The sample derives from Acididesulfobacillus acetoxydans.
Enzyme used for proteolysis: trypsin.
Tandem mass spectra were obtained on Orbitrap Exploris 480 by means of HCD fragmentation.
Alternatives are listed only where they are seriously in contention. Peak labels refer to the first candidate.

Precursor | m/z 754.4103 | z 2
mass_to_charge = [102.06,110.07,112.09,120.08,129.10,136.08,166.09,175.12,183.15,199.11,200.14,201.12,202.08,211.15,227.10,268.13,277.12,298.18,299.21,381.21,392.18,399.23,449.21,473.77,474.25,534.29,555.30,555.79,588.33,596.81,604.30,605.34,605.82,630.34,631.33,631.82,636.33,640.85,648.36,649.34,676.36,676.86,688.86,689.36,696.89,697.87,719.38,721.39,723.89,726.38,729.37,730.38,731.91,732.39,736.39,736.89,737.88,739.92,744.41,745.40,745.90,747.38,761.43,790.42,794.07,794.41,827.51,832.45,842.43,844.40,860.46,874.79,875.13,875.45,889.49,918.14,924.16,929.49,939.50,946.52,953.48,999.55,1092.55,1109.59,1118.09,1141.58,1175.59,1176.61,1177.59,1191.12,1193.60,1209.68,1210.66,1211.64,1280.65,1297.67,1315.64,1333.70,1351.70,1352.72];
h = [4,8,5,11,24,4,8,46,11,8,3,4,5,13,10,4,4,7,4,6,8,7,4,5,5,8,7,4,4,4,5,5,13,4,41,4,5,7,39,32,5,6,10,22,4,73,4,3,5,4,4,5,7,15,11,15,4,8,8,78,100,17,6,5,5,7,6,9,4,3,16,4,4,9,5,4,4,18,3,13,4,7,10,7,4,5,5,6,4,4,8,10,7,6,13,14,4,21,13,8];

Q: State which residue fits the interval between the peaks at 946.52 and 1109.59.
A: With a residue mass of 163.06, tyrosine (Y) matches the gap of 163.07.

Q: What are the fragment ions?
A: 175.12 -> y(1) | 648.36 -> y(5) | 946.52 -> y(8) | 473.77 -> y(8)++ | 1109.59 -> y(9) | 555.30 -> y(9)++ | 605.82 -> y(10)++ | 1297.67 -> y(11) | 649.34 -> y(11)++ | 697.87 -> y(12)++ | 211.15 -> b(2) | 298.18 -> b(3) | 399.23 -> b(4) | 747.38 -> b(7) | 860.46 -> b(8) | 1177.59 -> b(11) | 1333.70 -> b(12) | 631.33 -> y(5)-NH3 | 929.49 -> y(8)-NH3 | 596.81 -> y(10)-H2O++ | 1280.65 -> y(11)-NH3 | 688.86 -> y(12)-H2O++ | 689.36 -> y(12)-NH3++ | 381.21 -> b(4)-H2O | 729.37 -> b(7)-H2O | 939.50 -> b(9)-H2O | 183.15 -> a(2) | 719.38 -> a(7) | 745.40 -> p-H2O++ | 745.90 -> p-NH3++ | 449.21 -> int(PSTY) | 474.25 -> int(PGYR) | 112.09 -> immonium R-NH3 | 136.08 -> immonium Y

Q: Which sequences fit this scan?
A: {"LPSTYGQIPGYRR": "99%"}

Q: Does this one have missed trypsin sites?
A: Total missed: 1 (after R12).